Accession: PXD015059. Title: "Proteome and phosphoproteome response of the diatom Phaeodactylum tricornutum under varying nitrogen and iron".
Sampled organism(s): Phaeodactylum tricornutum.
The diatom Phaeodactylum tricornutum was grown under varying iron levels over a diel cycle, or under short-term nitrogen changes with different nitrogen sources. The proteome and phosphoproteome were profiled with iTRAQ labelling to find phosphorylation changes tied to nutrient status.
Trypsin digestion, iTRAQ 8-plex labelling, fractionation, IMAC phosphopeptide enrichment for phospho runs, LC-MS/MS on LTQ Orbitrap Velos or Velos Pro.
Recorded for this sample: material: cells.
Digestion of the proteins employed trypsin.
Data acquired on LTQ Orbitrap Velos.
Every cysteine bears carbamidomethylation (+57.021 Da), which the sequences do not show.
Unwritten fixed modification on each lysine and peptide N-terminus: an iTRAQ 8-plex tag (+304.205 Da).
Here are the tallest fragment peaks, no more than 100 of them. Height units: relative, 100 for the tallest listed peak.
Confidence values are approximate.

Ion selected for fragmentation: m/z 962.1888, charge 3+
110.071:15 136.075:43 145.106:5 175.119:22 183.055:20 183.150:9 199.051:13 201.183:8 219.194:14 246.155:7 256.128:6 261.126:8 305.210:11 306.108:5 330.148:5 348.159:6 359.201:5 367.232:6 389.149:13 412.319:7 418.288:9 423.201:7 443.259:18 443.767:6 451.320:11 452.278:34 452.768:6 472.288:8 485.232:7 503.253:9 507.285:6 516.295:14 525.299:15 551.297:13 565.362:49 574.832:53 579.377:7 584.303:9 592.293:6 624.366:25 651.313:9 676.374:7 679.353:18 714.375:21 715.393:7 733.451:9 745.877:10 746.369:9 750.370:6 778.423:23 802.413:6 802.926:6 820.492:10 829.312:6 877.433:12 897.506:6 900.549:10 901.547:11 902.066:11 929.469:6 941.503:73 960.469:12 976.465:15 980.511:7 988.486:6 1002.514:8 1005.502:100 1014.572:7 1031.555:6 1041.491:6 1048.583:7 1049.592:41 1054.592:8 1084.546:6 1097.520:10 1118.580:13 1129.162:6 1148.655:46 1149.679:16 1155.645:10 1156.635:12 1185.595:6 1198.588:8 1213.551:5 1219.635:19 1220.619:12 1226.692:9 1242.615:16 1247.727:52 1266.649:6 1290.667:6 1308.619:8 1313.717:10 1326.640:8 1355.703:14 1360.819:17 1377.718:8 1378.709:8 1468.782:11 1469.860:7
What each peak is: y1 = 175.119, PAS internal = 256.128, tag ion = 305.210, LM(ox)S-H2O internal = 330.148, LM(ox)S internal = 348.159, y3-CH4SO = 359.201, y3 = 423.201, b1 = 452.278, PASTQ internal = 485.232, y9++ = 503.253, b2 = 565.362, PASTQV internal = 584.303, y5 = 651.313, b4 = 733.451, y6 = 750.370, b5 = 820.492, y9-CH4SO = 941.503, y9-NH3 = 988.486, y9 = 1005.502, b7 = 1049.592, y10-CH4SO = 1054.592, y10 = 1118.580, b8 = 1148.655, y11 = 1219.635, b9 = 1247.727, y12 = 1290.667, b10 = 1360.819, y13 = 1377.718
Peptide: FLPASTQVVLM(ox)SATLPASVLDM(ox)TR
Probability: 99%
Modified residues: oxidation on M11 and oxidation on M22 | Monoisotopic mass: 2883.5393 Da | From protein: RNA helicase (PHATR_41785, B5Y4V9) | Location: 166-189 | Organism: Phaeodactylum tricornutum | Precursor neutral mass: 2883.545 Da